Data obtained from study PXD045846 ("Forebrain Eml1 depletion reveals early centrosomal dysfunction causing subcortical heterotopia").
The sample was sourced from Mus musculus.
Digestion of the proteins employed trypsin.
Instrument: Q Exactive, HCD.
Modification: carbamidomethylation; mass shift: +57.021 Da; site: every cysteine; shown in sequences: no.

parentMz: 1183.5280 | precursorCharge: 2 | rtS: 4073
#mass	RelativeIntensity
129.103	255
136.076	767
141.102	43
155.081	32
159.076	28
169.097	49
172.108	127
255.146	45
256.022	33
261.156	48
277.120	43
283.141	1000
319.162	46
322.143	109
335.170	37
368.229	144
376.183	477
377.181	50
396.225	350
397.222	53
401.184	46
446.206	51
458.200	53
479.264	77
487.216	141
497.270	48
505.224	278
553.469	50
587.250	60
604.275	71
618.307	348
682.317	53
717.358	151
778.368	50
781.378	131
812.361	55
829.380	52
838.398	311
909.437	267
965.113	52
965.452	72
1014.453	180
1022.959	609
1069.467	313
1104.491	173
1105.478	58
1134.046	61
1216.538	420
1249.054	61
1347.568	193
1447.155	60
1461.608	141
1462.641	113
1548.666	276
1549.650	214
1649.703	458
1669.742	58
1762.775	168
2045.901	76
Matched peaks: 136.076 [immonium Y] | 155.081 [internal PG] | 159.076 [b2] | 283.141 [internal PGQ] | 319.162 [y3] | 322.143 [b3] | 376.183 [y4] | 396.225 [internal PGQI] | 401.184 [b4-18] | 446.206 [internal YPGQ] | 458.200 [b5-18] | 487.216 [y5-18] | 497.270 [internal PGQIT] | 505.224 [y5] | 587.250 [b6-17] | 604.275 [b6] | 618.307 [y6] | 717.358 [b7] | 781.378 [y7] | 838.398 [y8] | 909.437 [y9] | 1014.453 [y19-17^2] | 1022.959 [y19^2] | 1069.467 [y10] | 1104.491 [y20^2] | 1216.538 [y11] | 1347.568 [y12] | 1461.608 [y13] | 1548.666 [y14] | 1649.703 [y15] | 1762.775 [y16]
Top candidate: SAYPGQITSNMFCAGYLEGGKD (firm)
Modified residues: only the fixed ones
Chemical formula: C102H152N26O35S2
Theoretical neutral mass: 2365.0355 Da
Mass error: +2.5 ppm
Cleavages seen: 16 of 21
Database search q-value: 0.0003
Measured neutral mass: 2365.041 Da
Peptide ends: one end was not made by the enzyme
Stretches of unproven order: S1-A2, P4-Q6, G20-D22